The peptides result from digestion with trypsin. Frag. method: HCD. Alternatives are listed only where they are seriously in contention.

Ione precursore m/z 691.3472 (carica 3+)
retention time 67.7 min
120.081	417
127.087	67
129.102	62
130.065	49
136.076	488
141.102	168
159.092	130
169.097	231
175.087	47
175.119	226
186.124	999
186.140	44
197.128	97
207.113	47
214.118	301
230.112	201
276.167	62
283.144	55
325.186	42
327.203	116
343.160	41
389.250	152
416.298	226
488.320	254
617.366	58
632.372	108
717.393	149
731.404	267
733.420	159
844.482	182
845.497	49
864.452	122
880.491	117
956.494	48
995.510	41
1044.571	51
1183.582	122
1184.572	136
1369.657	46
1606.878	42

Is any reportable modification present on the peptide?
No, none.

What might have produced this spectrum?
1. NVLTQFWGMDFTTDKLR (very strong)

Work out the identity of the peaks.
immonium F	120.081
immonium W	159.092
y1+	175.119
a2+	186.124
b2+	214.118
int TQ	230.112
b3+	327.203
y3+	416.298
y5+	632.372
y6+	733.420
y7+	880.491
y8+	995.510
y10+	1183.582
y11+	1369.657

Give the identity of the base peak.
The annotation at m/z 186.124 is a2+, which stands for the first 2 residues (NV), charge 1+, minus CO.

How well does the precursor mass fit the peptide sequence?
From the calculated m/z, 691.3472, an error of 0.0 ppm follows.

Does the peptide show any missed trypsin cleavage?
Number missed: 1, directly after K15.

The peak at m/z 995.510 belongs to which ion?
Peak at m/z 995.510, assigned y8+: the last 8 residues (DFTTDKLR), charge 1+.